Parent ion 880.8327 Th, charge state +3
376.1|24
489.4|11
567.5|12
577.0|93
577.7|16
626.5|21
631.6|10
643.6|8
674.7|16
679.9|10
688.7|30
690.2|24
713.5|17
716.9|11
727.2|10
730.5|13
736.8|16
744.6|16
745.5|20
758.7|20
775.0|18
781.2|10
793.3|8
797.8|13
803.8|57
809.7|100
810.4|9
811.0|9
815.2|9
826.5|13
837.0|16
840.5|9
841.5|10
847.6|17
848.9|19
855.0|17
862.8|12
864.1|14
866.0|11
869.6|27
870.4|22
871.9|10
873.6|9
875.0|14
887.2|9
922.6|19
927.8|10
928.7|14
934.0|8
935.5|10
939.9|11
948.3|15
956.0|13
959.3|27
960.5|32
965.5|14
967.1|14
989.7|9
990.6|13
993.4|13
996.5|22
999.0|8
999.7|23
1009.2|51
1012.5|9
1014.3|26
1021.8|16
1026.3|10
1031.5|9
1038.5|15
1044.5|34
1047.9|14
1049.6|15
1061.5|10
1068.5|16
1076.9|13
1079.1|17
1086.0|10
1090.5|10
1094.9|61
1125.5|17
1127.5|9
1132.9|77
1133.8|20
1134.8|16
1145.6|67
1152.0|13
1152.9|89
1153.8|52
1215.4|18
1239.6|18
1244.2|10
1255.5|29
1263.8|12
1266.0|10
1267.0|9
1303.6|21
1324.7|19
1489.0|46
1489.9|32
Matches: {"TLHTTASNWLHLIPQTLSHLK(+229.16)": "high"}
Modified residues: a TMT 6/10/11-plex tag on K21
Elemental formula: C118[13C]4H195N32[15N]O32
Mass error: +0.5 ppm
Matched intensity: 43%
Backbone bonds with an ion: 15 of 20
From protein: Cytoplasmic dynein 1 heavy chain 1 (DYNC1H1, Q14204)
Protein positions: 4379-4399
Protein's organism: Homo sapiens
Observed mass: 2639.476 Da
Order not fixed by the main ion series: T1-L2, A6-S7, N8-W9, P14-Q15, T16-L17
Marked peaks: 489.4 [y(2)]; 577.0 [y(8)²⁺]; 626.5 [y(3)]; 688.7 [b(12)²⁺]; 690.2 [y(10)²⁺]; 713.5 [y(4)]; 758.7 [y(11)²⁺]; 809.7 [y(19)³⁺]; 815.2 [y(12)²⁺]; 826.5 [b(8) or y(5)]; 875.0 [precursor-H2O³⁺]; 927.8 [y(6)]; 965.5 [y(14)²⁺]; 1012.5 [b(9)]; 1044.5 [y(16)²⁺]; 1076.9 [b(19)²⁺]; 1094.9 [y(17)²⁺]; 1132.9 [b(20)²⁺]; 1145.6 [y(18)²⁺]; 1152.9 [y(8)]; 1153.8 [y(8) iso1]; 1266.0 [y(9)]; 1267.0 [y(9) iso1]; 1489.0 [b(13)]; 1489.9 [b(13) iso1]

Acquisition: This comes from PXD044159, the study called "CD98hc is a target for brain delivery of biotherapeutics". Biological source: Homo sapiens. Proteolysis was carried out with trypsin. Spectra were acquired by CID fragmentation; the instrument was Orbitrap Fusion. Fragments were measured at unit resolution, so match them within 0.5 m/z.